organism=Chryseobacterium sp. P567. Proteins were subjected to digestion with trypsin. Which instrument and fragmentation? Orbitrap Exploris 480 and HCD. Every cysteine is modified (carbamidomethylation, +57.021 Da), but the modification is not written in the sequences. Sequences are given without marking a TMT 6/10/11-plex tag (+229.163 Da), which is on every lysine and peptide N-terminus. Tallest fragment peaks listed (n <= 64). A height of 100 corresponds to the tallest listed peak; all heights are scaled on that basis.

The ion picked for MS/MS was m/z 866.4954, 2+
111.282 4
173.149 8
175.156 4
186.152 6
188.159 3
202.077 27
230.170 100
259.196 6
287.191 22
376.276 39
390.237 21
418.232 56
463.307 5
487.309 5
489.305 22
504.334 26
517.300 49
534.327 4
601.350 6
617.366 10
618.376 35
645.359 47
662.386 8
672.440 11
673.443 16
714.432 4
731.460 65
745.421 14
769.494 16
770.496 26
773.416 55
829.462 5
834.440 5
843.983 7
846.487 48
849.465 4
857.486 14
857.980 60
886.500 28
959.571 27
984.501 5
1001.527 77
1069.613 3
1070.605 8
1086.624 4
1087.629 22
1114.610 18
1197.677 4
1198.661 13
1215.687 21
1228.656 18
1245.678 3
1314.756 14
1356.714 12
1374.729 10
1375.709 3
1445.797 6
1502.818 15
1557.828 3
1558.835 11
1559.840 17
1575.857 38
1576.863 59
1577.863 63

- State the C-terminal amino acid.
  Lysine, written K.

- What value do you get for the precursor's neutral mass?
  1730.976 Da, i.e. (m/z − 1.00728) × 2.

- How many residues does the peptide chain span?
  Peptide length = 11 residues.

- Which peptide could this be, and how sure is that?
  #1 GMVQQIDLNQK (confidence 99%)

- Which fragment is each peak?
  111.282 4 ?
173.149 8 ?
175.156 4 ?
186.152 6 ?
188.159 3 ?
202.077 27 ?
230.170 100 cleaved tag
259.196 6 a1+
287.191 22 b1+
376.276 39 y1+
390.237 21 a2+
418.232 56 b2+
463.307 5 ?
487.309 5 y2-NH3+
489.305 22 a3+
504.334 26 y2+
517.300 49 b3+
534.327 4 ?
601.350 6 y3-NH3+
617.366 10 a4+
618.376 35 y3+
645.359 47 b4+
662.386 8 ?
672.440 11 ?
673.443 16 ?
714.432 4 y4-NH3+
731.460 65 y4+
745.421 14 a5+
769.494 16 ?
770.496 26 ?
773.416 55 b5+
829.462 5 y5-NH3+
834.440 5 ?
843.983 7 ?
846.487 48 y5+
849.465 4 ?
857.486 14 precursor-H2O++
857.980 60 precursor-NH3++
886.500 28 b6+
959.571 27 y6+
984.501 5 b7-NH3+
1001.527 77 b7+
1069.613 3 y7-H2O+
1070.605 8 y7-NH3+
1086.624 4 a8+
1087.629 22 y7+
1114.610 18 b8+
1197.677 4 y8-H2O+
1198.661 13 y8-NH3+
1215.687 21 y8+
1228.656 18 b9+
1245.678 3 ?
1314.756 14 y9+
1356.714 12 b10+
1374.729 10 ?
1375.709 3 ?
1445.797 6 y10+
1502.818 15 ?
1557.828 3 ?
1558.835 11 ?
1559.840 17 ?
1575.857 38 ?
1576.863 59 ?
1577.863 63 ?